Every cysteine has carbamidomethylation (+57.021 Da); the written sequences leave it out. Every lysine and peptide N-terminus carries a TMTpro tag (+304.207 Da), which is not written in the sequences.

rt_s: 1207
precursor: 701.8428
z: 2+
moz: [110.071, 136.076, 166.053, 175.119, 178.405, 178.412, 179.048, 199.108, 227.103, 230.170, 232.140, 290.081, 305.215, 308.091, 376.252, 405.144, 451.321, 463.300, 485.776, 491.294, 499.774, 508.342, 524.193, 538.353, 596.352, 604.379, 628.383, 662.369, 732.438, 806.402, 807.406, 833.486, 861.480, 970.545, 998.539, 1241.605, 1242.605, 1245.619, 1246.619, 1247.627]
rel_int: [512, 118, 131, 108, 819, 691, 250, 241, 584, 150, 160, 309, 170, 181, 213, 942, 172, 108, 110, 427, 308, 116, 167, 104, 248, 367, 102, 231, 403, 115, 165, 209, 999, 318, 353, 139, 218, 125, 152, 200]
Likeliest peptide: WIQEHPEC (almost certain)
Mods: only the fixed ones; Precursor error: +2.8 ppm; Explained intensity: 60%; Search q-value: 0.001; Source protein: Glycogen debranching enzyme (AGL, P35573); Measured neutral mass: 1401.671 Da; Cleavage: one end was not made by the enzyme
Peak assignments:
Imm-H	110.071
y_1	179.048
int. PE-CO	199.108
int. PE	227.103
y_2-H2O	290.081
whole tag	305.215
y_2	308.091
y_3	405.144
a_1	463.300
b_1	491.294
b_5^2+	499.774
y_4-H2O	524.193
b_2	604.379
b_3	732.438
a_4	833.486
b_4	861.480
a_5	970.545
b_5	998.539

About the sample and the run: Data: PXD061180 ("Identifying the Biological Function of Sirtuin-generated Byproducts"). Material from Homo sapiens was analysed. The sample: strain: HCT116; material: cell lysate; extract: soluble fraction after 48-58 °C heat gradient; multiplexed treatments: water control, O-acetyl-ADP-ribose, ADP-ribose, nicotinamide, NAD, AMP (1 mM each). Digestion: trypsin. Measured on Orbitrap Fusion Lumos (HCD).